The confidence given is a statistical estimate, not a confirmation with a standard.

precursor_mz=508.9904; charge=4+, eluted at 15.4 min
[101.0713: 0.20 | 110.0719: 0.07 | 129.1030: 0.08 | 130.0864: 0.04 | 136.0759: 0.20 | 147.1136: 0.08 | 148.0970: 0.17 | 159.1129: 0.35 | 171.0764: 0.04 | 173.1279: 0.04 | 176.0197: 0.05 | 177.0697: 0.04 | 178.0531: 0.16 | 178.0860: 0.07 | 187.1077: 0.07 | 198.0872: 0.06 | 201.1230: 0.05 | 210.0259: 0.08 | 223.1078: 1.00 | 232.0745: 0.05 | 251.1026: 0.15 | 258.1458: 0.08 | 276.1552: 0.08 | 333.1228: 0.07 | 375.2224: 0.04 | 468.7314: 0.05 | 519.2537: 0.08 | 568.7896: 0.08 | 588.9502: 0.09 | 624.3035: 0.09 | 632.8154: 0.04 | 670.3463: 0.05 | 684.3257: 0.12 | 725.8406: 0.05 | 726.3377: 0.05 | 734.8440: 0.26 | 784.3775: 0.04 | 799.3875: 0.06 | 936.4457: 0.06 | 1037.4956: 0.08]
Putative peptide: SYQSVTCQVTHEGHTVEK (0.99)
Molecular formula: C85H133N25O31S; Theoretical neutral mass: 2031.9320 Da; Precursor mass error: +0.2 ppm; Explained intensity: 83%; Backbone bonds with an ion: 13 of 17; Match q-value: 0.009
Peak identities: Imm-Q = 101.0713, Imm-H = 110.0719, y1-18 = 129.1030, y1-17 = 130.0864, Imm-Y = 136.0759, y1 = 147.1136, internal SV-28 = 159.1129, internal VT-28 = 173.1279, internal SV = 187.1077, internal VT = 201.1230, a2 = 223.1078, internal CQ = 232.0745, b2 = 251.1026, y2-18 = 258.1458, y2 = 276.1552, internal TCQ = 333.1228, y3 = 375.2224, y8^2+ = 468.7314, y9^2+ = 519.2537, y10^2+ = 568.7896, y11-17^2+ = 624.3035, y11^2+ = 632.8154, y6 = 670.3463, y12^2+ = 684.3257, y13-18^2+ = 725.8406, y13-17^2+ = 726.3377, y13^2+ = 734.8440, y14^2+ = 784.3775, y7 = 799.3875, y8 = 936.4457, y9 = 1037.4956

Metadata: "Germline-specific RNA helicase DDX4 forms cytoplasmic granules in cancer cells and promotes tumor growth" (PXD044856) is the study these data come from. The analysed material came from Homo sapiens. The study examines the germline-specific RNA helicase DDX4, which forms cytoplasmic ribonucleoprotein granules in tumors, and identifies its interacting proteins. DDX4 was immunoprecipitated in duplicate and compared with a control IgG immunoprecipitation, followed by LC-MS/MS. Sample details: treatment: control IgG immunoprecipitation; extract: immunoprecipitate. Proteolysis was carried out with trypsin. Which instrument and fragmentation? LTQ Orbitrap Elite and HCD.